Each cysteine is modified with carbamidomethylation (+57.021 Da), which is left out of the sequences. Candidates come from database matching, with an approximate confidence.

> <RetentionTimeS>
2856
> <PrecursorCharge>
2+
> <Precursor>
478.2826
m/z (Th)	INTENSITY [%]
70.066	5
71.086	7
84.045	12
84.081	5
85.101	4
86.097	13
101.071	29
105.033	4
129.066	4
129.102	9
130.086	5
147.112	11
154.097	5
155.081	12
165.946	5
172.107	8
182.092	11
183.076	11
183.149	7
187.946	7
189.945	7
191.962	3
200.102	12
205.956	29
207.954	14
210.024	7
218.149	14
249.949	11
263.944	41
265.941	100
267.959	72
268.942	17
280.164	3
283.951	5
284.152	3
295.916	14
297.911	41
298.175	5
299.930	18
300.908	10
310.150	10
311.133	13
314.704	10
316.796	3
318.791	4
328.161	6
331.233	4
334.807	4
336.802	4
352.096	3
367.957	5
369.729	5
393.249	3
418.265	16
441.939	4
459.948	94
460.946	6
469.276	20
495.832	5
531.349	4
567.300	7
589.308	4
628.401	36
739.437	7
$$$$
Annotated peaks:
147.112  y1 +K
218.149  y2 +A
331.233  y3 +I
418.265  y4 +S
531.349  y5 +I
628.401  y6 +P
314.704  y6^2
200.102  b2 +QA
328.161  b3 +Q
129.102  y1-H2O
130.086  y1-NH3
739.437  y7-NH3
369.729  y7-H2O^2
182.092  b2-H2O
183.076  b2-NH3
310.150  b3-H2O
311.133  b3-NH3
101.071  a1
172.107  a2
469.276  p-H2O^2
280.164  internal PIS-H2O
298.175  internal PIS
70.066  immonium P
84.045  immonium Q-NH3
84.081  immonium K-NH3
86.097  immonium L/I
Shortlist:
1) QAQPISIAK | confident
Modified residues: none
Mass error: +0.9 ppm
Explained intensity: 32%
Bonds covered: 7 of 8
Protein match: Eukaryotic translation initiation factor 3 (eIF-3) interacting protein, putative (Tc00.1047053508169.90, Q4D5W3)
Observed mass: 954.551 Da

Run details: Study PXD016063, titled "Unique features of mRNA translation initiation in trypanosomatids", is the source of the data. Species in the dataset: Leishmania tarentolae and Trypanosoma cruzi strain CL Brener. Digestion: trypsin. MS used: Q Exactive.